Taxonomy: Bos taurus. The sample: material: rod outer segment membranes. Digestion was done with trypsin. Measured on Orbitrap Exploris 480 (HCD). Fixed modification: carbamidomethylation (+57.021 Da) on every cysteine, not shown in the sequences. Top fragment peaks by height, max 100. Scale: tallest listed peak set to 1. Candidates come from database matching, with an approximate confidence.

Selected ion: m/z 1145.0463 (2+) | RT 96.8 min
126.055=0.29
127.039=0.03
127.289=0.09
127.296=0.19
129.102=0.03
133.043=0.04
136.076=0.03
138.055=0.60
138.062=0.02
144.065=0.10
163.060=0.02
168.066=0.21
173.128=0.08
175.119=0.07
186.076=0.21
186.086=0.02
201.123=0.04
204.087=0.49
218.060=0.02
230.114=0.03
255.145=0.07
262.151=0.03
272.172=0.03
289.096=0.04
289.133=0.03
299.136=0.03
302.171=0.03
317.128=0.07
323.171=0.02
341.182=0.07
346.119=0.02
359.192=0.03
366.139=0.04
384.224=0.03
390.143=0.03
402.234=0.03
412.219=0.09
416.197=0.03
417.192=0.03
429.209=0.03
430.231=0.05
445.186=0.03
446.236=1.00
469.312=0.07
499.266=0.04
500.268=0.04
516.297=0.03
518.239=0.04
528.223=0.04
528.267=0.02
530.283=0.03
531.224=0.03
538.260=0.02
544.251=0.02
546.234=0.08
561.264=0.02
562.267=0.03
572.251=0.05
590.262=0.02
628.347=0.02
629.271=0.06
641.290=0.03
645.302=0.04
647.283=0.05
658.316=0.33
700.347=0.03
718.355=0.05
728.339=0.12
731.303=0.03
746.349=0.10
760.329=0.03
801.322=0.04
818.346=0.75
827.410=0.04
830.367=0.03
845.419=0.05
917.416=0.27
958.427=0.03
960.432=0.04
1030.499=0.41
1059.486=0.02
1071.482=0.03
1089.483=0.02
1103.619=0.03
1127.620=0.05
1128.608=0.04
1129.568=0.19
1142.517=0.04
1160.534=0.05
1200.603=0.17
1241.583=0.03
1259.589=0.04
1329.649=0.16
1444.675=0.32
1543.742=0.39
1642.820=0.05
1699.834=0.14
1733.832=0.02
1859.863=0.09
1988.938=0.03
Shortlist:
  SLTGACGVVDEAVLVCPDPSSR, 99%
PTMs: only the fixed ones; Monoisotopic mass: 2288.0777 Da; Precursor error: +0.2 ppm; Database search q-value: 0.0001; From protein: ER membrane protein complex subunit 1 (EMC1, A0A3Q1M901); Protein's organism: Bos taurus; Residues the ladder does not order: S1-L2, P19-S20
Peak assignments:
446.236,y4
818.346,y7
1030.499,y9
1543.742,y14
658.316,y6
1444.675,y13
917.416,y8
1129.568,y10
1200.603,y11
1329.649,y12
1699.834,y16
728.339,b8-H2O
746.349,b8
412.219,b5-H2O
1859.863,y17
173.128,a2
175.119,y1
341.182,b4-H2O
317.128,int CGV
629.271,b7-H2O
430.231,b5
572.251,b6-H2O
1160.534,b12
718.355,a8
647.283,b7
1642.820,y15
845.419,b9
1142.517,b12-H2O
201.123,b2
827.410,b9-H2O
801.322,y7-NH3
133.043,immonium C(cam)
1259.589,b13
289.096,int GAC
359.192,b4
390.143,int TGAC
1071.482,b11-H2O
1241.583,b13-H2O
429.209,y4-NH3
230.114,int TGA
402.234,a5
641.290,y6-NH3
302.171,b3
416.197,int CGVV
562.267,a6
262.151,y2
561.264,y5
1089.483,b11
346.119,int GACG
218.060,int CG
590.262,b6